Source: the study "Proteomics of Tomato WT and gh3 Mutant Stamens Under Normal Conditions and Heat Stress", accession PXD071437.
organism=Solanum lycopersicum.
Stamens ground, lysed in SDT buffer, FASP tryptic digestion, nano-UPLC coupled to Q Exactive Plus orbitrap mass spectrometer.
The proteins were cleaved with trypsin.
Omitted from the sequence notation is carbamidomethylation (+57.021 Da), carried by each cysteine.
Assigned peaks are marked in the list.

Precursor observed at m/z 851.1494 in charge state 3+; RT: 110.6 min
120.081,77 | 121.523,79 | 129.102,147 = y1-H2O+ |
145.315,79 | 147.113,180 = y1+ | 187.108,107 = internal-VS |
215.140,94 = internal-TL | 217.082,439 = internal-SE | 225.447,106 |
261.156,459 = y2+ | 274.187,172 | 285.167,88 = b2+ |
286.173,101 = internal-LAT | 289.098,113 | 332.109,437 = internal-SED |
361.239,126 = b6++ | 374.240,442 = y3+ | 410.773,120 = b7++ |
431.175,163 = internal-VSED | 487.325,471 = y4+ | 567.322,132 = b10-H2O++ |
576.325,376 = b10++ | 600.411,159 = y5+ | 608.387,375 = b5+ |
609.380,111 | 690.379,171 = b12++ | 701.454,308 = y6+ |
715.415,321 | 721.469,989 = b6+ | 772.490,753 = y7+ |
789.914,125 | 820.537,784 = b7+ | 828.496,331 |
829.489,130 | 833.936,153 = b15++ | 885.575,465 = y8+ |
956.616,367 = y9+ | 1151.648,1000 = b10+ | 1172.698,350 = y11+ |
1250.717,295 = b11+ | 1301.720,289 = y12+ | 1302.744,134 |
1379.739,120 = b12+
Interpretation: QRPLLIVSEDVESEALATLILNK [99%]
Modifications: none
Elemental formula: C113H195N29O37
Theoretical neutral mass: 2550.4269 Da
Precursor error: -0.2 ppm
Backbone bonds with an ion: 16 of 22
Order taken from the database: Q1-R2, P3-L5, S8-D10, S13-E14